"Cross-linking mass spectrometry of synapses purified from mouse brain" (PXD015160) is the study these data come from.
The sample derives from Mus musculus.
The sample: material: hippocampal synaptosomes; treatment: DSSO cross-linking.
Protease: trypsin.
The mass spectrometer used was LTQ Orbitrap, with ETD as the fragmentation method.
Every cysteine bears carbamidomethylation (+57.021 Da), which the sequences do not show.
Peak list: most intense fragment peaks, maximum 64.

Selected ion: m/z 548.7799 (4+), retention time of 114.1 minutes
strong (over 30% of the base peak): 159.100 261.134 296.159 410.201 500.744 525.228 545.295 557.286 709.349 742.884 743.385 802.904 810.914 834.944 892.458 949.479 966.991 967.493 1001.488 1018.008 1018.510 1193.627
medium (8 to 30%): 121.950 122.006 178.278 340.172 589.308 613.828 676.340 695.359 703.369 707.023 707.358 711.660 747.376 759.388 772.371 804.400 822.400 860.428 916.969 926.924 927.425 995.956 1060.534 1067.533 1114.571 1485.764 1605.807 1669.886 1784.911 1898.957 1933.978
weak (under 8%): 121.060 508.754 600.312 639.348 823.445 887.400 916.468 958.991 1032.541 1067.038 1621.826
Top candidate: GWTLNSAGYLLGPHAIDNHR
Match confidence: firm, 99%
Matched intensity: 77%
Organism: Mus musculus
Measured neutral mass: 2191.090 Da
Order not shown by the fragments: L4-N5, G12-H14, A15-I16
Ions assigned: z1+ = 159.100, c2+ = 261.134, z2+ = 296.159, z3+ = 410.201, z9++ = 500.744, z4+ = 525.228, z10++ = 557.286, c5+ = 589.308, z11++ = 613.828, c6+ = 676.340, z12++ = 695.359, z19+++ = 707.023, z19+++ isotope = 707.358, z6+ = 709.349, c14++ = 742.884, c14++ isotope = 743.385, c7+ = 747.376, z14++ = 759.388, z15++ = 802.904, c8+ = 804.400, c16++ = 834.944, c17++ = 892.458, z17++ = 916.468, z17++ isotope = 916.969, c18++ = 949.479, z18++ = 966.991, z18++ isotope = 967.493, z9+H+ = 1001.488, c19++ = 1018.008, c19++ isotope = 1018.510, z10+H+ = 1114.571, c11+ = 1193.627, z15+H+ = 1605.807, z18+H+ = 1933.978